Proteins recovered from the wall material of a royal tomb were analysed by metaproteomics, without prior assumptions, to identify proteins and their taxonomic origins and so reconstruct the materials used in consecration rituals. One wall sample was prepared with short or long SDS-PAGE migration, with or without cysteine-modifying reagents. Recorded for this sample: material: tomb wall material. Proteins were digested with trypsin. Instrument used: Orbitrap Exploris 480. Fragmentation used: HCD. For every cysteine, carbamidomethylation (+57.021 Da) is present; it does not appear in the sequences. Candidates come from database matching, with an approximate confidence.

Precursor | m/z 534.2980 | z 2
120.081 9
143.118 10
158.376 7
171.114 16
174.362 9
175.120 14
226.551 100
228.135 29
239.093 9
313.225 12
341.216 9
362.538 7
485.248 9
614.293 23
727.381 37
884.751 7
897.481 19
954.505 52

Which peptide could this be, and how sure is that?
LGGLIEFYR, 0.99

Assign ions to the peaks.
immonium F	120.081
a2	143.118
b2	171.114
y1	175.120
b3	228.135
a4	313.225
b4	341.216
y3	485.248
y4	614.293
y5	727.381
y7	897.481
y8	954.505

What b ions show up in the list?
b2, b3 and b4.

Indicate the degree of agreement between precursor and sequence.
The theoretical m/z is 534.2978, which gives an error of +0.3 ppm.

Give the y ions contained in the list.
y1, y3, y4, y5, y7 and y8.

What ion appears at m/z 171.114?
Peak m/z 171.114 -> b2: the first 2 residues (LG), charge 1+.